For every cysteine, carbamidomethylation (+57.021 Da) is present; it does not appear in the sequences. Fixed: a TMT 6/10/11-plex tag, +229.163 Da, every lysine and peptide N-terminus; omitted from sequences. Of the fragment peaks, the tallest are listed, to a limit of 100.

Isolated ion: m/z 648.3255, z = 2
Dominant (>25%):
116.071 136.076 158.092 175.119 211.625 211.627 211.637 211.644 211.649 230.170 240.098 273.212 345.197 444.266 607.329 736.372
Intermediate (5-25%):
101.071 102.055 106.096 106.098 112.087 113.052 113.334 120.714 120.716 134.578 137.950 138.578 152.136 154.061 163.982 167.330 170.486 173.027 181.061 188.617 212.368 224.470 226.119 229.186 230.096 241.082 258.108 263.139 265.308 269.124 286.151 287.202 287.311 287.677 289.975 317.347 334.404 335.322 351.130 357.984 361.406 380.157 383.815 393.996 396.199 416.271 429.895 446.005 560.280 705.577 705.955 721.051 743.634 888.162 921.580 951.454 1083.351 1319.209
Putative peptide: DVYEEQQR
P(correct): 90%
Close rivals: none found
PTMs: only the fixed ones
Chemical formula: C52[13C]4H87N14[15N]O20
Error: +0.6 ppm
Matched intensity: 35%
Backbone bonds with an ion: 5 of 7
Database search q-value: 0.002
Peaks accounted for:
- y1, 175.119
- y4, 560.280
- y7, 951.454
- b1, 345.197
- b2, 444.266
- b3, 607.329
- b4, 736.372
- y1-NH3, 158.092
- y2-NH3, 286.151
- a2, 416.271
- immonium Q, 101.071
- immonium E, 102.055
- immonium R-NH3, 112.087
- immonium Y, 136.076
- tag ion, 230.170

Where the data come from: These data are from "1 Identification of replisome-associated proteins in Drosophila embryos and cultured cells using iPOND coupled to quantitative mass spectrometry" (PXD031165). Biological source: Drosophila melanogaster. The sample was digested using trypsin. These are HCD spectra.